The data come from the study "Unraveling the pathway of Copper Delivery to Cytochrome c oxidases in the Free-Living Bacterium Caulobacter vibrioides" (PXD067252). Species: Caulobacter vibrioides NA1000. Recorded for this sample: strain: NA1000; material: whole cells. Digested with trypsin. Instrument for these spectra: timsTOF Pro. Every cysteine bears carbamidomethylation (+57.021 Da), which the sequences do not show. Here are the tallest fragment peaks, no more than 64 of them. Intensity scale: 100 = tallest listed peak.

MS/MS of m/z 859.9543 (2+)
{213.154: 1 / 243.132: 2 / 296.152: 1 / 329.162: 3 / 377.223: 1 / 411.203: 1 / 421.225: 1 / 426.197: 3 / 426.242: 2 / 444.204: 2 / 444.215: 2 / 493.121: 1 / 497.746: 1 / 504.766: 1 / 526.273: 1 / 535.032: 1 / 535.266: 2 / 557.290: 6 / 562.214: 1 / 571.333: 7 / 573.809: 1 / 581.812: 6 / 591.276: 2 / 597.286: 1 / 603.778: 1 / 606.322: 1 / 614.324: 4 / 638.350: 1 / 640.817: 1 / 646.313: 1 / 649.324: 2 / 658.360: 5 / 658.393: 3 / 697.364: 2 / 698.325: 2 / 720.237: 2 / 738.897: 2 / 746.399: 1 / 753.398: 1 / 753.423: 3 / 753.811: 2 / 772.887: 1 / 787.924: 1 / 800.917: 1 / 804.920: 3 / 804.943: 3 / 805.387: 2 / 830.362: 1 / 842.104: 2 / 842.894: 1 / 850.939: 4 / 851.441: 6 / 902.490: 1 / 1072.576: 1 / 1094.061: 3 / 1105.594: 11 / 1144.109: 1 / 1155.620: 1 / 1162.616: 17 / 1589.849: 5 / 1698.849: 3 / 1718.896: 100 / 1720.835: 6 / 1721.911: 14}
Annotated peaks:
571.333,y4
658.360,y5 +S
504.766,y9(2+)
1105.594,y10 +P
1162.616,y11 +G
581.812,y11(2+)
638.350,y12(2+) +L
738.897,y14(2+) +SN
1589.849,y15 +L
243.132,b2 +[+42.0106]-SL
444.204,b4 +SN
557.290,b5 +L
614.324,b6 +G
772.887,b15(2+)
426.197,b4-H2O
597.286,b6-NH3
850.939,precursor-H2O(2+)
851.441,precursor-NH3(2+)
1718.896,precursor
Assignment: [+42.0106]-SLSNLGPGGVHSPLWR
ID confidence: 99%
Chemical formula: C77H119N23O22
Error: +2.4 ppm
Matched intensity: 66%
Bond coverage: 9 of 15
Organism: Caulobacter vibrioides